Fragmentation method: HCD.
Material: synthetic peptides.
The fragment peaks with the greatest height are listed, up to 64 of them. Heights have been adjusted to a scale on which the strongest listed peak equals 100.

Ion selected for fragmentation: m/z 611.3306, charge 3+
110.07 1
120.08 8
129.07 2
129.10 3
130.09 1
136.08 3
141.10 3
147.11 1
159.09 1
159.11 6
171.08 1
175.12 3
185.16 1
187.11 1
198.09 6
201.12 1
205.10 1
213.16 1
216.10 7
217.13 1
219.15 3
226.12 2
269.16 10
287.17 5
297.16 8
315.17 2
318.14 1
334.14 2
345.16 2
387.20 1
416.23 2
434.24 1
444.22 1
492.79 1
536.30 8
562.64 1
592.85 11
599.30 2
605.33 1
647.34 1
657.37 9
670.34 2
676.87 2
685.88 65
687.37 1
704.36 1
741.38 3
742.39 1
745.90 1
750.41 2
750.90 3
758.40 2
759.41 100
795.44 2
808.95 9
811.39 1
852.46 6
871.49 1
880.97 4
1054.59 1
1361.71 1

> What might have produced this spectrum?
1. AGSVFGEISLLAAGGGNRR: 99%

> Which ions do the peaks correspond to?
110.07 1 unassigned
120.08 8 F immonium
129.07 2 b2
129.10 3 unassigned
130.09 1 unassigned
136.08 3 unassigned
141.10 3 unassigned
147.11 1 unassigned
159.09 1 unassigned
159.11 6 int(SV-CO)
171.08 1 unassigned
175.12 3 y1
185.16 1 unassigned
187.11 1 int(SV)
198.09 6 b3-H2O
201.12 1 int(IS)
205.10 1 int(FG)
213.16 1 unassigned
216.10 7 b3
217.13 1 unassigned
219.15 3 unassigned
226.12 2 unassigned
269.16 10 unassigned
287.17 5 a4
297.16 8 b4-H2O
315.17 2 b4
318.14 1 unassigned
334.14 2 int(FGE)
345.16 2 unassigned
387.20 1 unassigned
416.23 2 unassigned
434.24 1 unassigned
444.22 1 b5-H2O
492.79 1 y10^2
536.30 8 y11^2
562.64 1 unassigned
592.85 11 y12^2
599.30 2 y6-NH3
605.33 1 p-H2O^3
647.34 1 unassigned
657.37 9 y13^2
670.34 2 y7-NH3
676.87 2 y14-H2O^2
685.88 65 y14^2
687.37 1 y7
704.36 1 unassigned
741.38 3 y8-NH3
742.39 1 unassigned
745.90 1 unassigned
750.41 2 y15-H2O^2
750.90 3 y15-NH3^2
758.40 2 y8
759.41 100 y15^2
795.44 2 unassigned
808.95 9 y16^2
811.39 1 unassigned
852.46 6 y17^2
871.49 1 y9
880.97 4 y18^2
1054.59 1 unassigned
1361.71 1 unassigned

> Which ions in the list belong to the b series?
b2, b3 and b4.

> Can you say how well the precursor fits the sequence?
From the calculated m/z, 611.3306, an error of 0.0 ppm follows.

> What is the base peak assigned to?
It is y15^2 at m/z 759.41: the last 15 residues (FGEISLLAAGGGNRR), charge 2+.